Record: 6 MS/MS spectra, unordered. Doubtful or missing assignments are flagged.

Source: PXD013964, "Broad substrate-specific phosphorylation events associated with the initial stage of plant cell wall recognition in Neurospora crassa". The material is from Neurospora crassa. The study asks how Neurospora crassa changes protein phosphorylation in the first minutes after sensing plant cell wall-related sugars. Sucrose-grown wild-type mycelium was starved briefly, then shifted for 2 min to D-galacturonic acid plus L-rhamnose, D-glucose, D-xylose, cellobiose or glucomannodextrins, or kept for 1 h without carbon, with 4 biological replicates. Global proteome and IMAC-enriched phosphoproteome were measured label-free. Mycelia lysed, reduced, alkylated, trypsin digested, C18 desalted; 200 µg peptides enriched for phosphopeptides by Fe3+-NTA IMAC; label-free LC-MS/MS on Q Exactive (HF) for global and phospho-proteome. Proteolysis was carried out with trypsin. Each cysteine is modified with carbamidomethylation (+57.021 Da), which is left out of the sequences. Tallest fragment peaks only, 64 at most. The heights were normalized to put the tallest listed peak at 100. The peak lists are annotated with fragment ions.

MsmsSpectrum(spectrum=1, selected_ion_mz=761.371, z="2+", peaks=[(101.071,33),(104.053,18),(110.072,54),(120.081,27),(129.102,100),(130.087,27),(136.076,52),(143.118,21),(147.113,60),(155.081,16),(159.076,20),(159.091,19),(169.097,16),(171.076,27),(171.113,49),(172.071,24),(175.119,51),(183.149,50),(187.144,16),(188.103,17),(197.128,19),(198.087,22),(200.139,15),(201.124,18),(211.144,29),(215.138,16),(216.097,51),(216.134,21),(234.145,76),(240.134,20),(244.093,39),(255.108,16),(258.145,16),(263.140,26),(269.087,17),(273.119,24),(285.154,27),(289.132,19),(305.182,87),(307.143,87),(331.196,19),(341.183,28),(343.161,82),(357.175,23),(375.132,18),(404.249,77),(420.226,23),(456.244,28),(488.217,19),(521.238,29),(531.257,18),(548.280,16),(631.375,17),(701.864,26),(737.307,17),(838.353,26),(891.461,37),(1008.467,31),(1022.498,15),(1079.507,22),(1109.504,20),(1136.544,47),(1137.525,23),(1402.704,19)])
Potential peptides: unidentified

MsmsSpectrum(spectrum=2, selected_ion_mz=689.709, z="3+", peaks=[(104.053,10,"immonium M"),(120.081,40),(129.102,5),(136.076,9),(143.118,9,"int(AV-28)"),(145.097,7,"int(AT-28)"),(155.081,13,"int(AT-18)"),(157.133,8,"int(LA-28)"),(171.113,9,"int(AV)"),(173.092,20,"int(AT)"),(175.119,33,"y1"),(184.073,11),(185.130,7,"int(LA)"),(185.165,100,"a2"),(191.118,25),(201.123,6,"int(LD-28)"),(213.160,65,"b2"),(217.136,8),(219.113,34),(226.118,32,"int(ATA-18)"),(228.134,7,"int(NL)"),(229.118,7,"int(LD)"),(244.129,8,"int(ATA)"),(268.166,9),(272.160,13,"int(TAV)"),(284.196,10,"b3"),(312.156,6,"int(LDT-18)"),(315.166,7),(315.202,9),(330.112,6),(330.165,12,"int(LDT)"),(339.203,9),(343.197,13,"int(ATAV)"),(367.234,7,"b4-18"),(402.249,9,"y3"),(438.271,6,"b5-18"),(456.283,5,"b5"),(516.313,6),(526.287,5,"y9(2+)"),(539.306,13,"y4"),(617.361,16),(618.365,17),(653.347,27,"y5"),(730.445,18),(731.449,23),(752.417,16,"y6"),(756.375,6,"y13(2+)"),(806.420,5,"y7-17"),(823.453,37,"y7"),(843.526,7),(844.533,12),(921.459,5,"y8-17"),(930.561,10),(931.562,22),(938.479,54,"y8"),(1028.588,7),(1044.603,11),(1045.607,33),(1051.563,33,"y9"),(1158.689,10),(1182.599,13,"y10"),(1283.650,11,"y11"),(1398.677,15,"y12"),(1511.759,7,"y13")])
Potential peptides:
#1 VLATAVLDTMIDAVNHNLR with an M+1 precursor (99%)
Chemical formula: C89H152N26O28S
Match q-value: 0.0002
Protein's organism: Neurospora crassa

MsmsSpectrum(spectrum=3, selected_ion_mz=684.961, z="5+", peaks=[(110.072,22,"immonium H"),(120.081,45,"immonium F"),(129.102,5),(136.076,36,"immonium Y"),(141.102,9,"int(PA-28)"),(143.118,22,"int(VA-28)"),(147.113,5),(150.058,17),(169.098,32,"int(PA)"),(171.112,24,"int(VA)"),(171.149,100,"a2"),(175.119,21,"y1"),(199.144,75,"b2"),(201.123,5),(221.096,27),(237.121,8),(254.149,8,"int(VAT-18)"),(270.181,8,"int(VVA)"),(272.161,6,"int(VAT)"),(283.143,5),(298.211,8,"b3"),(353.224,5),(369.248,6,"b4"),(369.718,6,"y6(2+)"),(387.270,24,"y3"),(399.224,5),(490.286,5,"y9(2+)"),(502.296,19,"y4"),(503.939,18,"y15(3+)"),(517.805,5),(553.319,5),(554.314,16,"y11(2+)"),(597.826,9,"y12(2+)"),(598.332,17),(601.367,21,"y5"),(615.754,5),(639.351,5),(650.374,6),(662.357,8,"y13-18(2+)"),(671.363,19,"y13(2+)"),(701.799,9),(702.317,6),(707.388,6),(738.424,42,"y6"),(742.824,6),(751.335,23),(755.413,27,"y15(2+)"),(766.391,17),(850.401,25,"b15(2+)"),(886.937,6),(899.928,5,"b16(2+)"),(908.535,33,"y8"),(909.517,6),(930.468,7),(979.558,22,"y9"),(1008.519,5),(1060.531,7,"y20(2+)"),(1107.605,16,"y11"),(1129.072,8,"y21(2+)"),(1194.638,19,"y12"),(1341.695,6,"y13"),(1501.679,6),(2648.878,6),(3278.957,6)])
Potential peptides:
#1 VVVATYFGDIVHNFDVLPAFSGAAGLHVDLVR with a sodium ion in place of a proton (+21.982 Da) (unlocalised) (90%)
Protein's organism: Neurospora crassa

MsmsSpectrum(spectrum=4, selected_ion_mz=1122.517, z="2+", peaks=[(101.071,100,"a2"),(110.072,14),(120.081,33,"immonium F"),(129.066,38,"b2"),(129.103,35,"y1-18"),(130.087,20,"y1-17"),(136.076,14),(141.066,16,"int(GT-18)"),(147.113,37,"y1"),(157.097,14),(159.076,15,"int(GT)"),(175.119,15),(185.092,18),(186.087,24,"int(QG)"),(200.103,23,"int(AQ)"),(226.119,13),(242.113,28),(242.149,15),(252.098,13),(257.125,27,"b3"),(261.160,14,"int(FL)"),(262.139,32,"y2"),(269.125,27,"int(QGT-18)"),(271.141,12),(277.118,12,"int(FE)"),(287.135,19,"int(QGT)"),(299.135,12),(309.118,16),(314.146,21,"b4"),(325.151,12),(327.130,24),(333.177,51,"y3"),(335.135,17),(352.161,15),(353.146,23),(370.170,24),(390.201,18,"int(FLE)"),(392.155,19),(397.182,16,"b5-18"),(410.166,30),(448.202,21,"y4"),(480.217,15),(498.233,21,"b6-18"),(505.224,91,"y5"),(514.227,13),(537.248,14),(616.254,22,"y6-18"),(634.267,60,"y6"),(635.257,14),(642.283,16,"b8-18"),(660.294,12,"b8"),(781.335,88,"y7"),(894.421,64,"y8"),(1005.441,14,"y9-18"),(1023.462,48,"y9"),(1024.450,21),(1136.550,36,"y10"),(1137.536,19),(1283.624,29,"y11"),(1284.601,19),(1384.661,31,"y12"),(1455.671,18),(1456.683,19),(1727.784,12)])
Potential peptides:
#1 GAQGTTGSQATFLELFEGDADK with an M+1 precursor (75%)
#2 GAQGTTGSQ(+0.98)ATFLELFEGDADK (25%)
The extra dalton could be deamidation or an isotope peak.
Protein's organism: Neurospora crassa

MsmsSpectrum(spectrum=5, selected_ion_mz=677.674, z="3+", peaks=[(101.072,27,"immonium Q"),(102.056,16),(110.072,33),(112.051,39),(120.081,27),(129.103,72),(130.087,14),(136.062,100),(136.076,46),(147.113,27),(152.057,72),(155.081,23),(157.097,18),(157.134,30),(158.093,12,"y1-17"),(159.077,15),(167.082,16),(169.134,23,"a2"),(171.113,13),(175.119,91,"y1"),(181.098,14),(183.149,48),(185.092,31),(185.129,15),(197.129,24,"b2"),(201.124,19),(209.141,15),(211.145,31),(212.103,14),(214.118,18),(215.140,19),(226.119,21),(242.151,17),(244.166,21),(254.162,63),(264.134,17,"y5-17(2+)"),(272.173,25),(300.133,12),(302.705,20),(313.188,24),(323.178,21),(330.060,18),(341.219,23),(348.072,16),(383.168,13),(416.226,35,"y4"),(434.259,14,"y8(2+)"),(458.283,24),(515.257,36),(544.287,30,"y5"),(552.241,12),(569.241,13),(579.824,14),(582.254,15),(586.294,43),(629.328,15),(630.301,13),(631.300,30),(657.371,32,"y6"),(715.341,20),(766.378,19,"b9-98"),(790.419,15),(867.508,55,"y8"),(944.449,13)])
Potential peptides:
#1 VPS(+79.97)PSGASTPTTPLLQGPSR with an M+1 precursor (25%)
#2 VPSPSGAST(+79.97)PTTPLLQGPSR with an M+1 precursor (25%)
#3 VPSPSGAS(+79.97)TPTTPLLQGPSR with an M+1 precursor (20%)
#4 VPSPS(+79.97)GASTPTTPLLQGPSR with an M+1 precursor (10%)
#5 none of these (20%)
Same sequence; the site is what is uncertain.

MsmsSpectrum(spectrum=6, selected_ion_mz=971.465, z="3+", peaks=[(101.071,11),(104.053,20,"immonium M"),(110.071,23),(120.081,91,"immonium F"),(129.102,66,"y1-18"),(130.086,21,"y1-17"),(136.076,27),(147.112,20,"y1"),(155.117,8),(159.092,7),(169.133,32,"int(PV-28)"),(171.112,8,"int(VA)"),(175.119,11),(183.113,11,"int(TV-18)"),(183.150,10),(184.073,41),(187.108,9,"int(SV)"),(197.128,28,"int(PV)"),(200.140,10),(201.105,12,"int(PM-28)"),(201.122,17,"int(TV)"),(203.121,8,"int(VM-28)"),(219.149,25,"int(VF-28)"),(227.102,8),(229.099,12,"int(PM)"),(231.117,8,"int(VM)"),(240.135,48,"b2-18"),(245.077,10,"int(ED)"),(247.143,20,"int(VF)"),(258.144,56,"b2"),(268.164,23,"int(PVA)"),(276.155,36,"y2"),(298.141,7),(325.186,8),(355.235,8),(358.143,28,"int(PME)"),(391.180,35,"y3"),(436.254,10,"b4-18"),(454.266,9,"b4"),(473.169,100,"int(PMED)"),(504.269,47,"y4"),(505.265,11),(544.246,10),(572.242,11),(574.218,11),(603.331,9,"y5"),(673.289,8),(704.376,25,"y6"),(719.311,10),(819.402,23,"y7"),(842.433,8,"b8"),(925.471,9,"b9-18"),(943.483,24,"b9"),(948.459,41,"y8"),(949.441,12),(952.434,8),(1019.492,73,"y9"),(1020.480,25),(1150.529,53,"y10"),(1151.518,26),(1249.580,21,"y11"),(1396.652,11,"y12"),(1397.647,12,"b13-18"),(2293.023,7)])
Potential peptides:
#1 EKPVASVMTPMEDVFVMAEDTVLDEK with an M+2 precursor (99%)
Chemical formula: C126H204N28O44S3
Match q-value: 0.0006
Protein's organism: Neurospora crassa